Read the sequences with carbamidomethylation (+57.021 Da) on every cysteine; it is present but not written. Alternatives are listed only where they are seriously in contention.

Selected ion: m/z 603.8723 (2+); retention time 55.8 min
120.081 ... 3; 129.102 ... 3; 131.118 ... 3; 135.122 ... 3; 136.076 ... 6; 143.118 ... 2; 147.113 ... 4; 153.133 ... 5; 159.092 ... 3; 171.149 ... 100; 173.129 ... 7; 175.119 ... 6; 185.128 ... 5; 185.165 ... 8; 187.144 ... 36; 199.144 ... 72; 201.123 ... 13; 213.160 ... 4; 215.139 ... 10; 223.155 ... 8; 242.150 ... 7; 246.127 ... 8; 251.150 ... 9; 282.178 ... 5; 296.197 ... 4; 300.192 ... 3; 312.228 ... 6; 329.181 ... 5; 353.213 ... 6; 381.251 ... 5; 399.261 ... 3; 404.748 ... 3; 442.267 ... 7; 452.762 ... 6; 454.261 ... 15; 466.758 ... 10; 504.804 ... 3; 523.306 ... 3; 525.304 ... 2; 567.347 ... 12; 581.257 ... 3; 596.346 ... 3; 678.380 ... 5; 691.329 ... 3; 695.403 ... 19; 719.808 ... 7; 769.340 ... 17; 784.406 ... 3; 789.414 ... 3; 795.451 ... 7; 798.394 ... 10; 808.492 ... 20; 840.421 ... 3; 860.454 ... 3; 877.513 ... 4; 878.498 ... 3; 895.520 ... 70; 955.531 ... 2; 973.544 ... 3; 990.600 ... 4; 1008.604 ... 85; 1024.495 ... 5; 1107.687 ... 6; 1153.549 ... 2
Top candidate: VVISLQLTAEK(+6)
Chance of being right: 99%
Mods: a heavy SILAC label on K11; Bonds covered: 9 of 10; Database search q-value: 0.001; Neutral mass: 1205.730 Da; Residues whose order the peaks leave open: none
Fragment ions: 171.149 a2, 1008.604 y9, 199.144 b2, 895.520 y8, 187.144 internal LT-CO, 808.492 y7, 695.403 y6, 454.261 y4, 201.123 internal IS, 567.347 y5, 215.139 internal LT, 185.165 internal VI-CO, 242.150 internal LQ, 173.129 internal IS-CO, 442.267 internal ISLQ, 312.228 b3, 353.213 y3, 153.133 y1, 329.181 internal SLQ, 282.178 y2, 678.380 y6-NH3, 381.251 b4-H2O, 213.160 internal VI, 990.600 y9-H2O, 877.513 y8-H2O, 399.261 b4, 504.804 y9 2+, 135.122 y1-H2O, 404.748 y7 2+, 878.498 y8-NH3, 300.192 internal VIS

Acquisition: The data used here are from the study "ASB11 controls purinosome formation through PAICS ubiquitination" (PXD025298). The sample comes from Homo sapiens. The sample: material: kidney cells; treatment: proteasome inhibitor MG132; dose: 1 mM; time: 16 hours; medium: SILAC DMEM with 10% dialyzed fetal bovine serum; extract: K-ε-GG ubiquitin remnant peptide enrichment; method: SILAC (heavy Arg10/Lys6 vs light), Orbitrap Elite; silac mix: ASB11 overexpression (heavy) vs empty vector (light). The protease used was trypsin. Method used for fragmentation: HCD.